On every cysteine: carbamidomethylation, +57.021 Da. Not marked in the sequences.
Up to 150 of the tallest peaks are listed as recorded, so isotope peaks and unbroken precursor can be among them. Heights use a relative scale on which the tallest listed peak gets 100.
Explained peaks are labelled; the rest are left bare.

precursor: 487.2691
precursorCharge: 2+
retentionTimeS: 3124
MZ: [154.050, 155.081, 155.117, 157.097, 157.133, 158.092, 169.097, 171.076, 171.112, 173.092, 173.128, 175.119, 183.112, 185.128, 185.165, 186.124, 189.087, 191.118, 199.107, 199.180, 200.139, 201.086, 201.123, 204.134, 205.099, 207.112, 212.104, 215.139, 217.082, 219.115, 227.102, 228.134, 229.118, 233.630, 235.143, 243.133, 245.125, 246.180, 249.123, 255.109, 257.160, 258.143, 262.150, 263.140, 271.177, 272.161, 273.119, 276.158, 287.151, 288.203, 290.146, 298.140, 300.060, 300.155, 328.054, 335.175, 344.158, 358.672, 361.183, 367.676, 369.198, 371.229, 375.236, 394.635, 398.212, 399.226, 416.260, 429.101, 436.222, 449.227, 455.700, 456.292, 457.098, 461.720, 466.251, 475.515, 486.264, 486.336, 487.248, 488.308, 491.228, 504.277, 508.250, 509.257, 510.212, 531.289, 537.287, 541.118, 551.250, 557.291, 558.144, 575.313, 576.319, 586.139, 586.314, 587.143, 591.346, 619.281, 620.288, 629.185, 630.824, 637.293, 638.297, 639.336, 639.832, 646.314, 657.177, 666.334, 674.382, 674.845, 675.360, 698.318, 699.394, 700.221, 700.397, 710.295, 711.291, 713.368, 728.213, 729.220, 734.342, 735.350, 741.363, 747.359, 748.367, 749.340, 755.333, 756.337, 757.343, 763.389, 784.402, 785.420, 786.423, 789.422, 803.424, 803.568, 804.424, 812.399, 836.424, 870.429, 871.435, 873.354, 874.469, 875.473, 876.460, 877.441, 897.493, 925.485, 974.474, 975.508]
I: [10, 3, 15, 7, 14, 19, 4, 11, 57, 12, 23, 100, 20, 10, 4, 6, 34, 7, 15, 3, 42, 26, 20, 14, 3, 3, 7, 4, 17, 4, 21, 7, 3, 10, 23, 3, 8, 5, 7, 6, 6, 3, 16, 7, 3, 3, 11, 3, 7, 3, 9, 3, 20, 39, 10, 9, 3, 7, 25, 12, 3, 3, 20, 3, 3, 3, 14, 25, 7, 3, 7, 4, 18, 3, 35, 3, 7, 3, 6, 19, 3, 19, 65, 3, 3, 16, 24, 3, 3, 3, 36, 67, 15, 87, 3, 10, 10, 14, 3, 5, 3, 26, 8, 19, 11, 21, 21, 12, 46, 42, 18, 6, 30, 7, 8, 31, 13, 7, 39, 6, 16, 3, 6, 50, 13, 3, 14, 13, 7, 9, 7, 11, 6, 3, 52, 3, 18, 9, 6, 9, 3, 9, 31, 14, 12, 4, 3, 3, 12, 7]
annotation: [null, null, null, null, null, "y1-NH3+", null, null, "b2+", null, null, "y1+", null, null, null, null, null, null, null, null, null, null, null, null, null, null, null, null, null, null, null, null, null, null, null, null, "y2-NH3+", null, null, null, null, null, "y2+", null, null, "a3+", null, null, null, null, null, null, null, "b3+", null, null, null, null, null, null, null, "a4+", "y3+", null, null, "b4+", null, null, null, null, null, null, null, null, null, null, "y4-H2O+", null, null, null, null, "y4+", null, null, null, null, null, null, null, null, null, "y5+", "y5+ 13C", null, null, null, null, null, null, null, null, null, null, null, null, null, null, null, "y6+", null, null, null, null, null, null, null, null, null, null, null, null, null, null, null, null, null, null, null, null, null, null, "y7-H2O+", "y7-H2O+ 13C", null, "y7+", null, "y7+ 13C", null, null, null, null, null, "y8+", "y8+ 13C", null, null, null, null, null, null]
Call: VAEVAEISR
P(correct): 99%
Modified residues: none | Calculated monoisotopic mass: 972.5240 Da | Precursor mass error: -0.4 ppm | Backbone bonds with an ion: 8 of 8 | Protein: Putative hydro-lyase SPO1111 (SPO1111, Q5LUE3) | Order taken from the database: none
Apparently also in the isolation window: IAFRPNPEAPGHR, charge 3, m/z 487.93; its peaks: 185.128: b2+ | 369.198: y3+ | 466.251: y4+ | 537.287: y5+ | 666.334: y6+ | 699.394: b6+ | 925.485: b8+ | 974.474: y9+

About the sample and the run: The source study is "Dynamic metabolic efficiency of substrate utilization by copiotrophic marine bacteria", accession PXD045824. Species in the dataset: Alteromonas macleodii and Ruegeria pomeroyi DSS-3. The enzyme used for digestion was trypsin. Spectra from Orbitrap Fusion.